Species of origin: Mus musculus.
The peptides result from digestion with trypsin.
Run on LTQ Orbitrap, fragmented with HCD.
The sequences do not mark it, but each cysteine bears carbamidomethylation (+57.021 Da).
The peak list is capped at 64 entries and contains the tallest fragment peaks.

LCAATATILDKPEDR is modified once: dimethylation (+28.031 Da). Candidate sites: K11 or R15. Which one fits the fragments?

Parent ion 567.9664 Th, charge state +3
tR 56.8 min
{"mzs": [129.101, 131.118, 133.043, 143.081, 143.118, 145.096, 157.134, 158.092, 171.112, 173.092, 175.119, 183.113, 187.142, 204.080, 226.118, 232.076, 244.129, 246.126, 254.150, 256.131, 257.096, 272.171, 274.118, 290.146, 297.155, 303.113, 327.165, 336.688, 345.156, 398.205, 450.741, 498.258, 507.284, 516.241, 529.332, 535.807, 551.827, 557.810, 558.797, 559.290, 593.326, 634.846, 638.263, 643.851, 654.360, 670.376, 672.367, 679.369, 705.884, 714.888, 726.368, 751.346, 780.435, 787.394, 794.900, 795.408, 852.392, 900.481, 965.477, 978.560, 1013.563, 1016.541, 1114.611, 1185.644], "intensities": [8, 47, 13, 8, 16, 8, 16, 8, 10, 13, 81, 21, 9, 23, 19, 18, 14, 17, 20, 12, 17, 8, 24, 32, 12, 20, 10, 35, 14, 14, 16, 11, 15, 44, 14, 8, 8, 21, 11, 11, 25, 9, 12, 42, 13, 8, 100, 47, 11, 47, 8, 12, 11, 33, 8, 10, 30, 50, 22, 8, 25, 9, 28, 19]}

The site is K11, that is, LCAATATILDK(me2)PEDR. The site that agrees with y1 at 175.119, y2 at 290.146 and y4 at 516.241 is K11 and not R15.

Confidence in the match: strong
Ions assigned: [(133.043, "immonium C(cam)"), (143.081, "int AA"), (145.096, "int AT-28"), (158.092, "y1-17"), (173.092, "int AT"), (175.119, "y1"), (204.080, "int CA-28"), (226.118, "int AAT-18"), (232.076, "int CA"), (244.129, "int AAT"), (246.126, "a2"), (274.118, "b2"), (290.146, "y2"), (303.113, "int CAA"), (336.688, "y5^2"), (345.156, "b3"), (450.741, "y7^2"), (498.258, "int DK(me2)PE"), (507.284, "y8^2"), (516.241, "y4"), (557.810, "y9^2"), (593.326, "y10^2"), (634.846, "y11-18^2"), (643.851, "y11^2"), (654.360, "y5-18"), (672.367, "y5"), (679.369, "y12^2"), (705.884, "y13-18^2"), (714.888, "y13^2"), (787.394, "y6"), (794.900, "y14^2"), (795.408, "y14^2 M+1"), (900.481, "y7"), (1013.563, "y8"), (1114.611, "y9"), (1185.644, "y10")]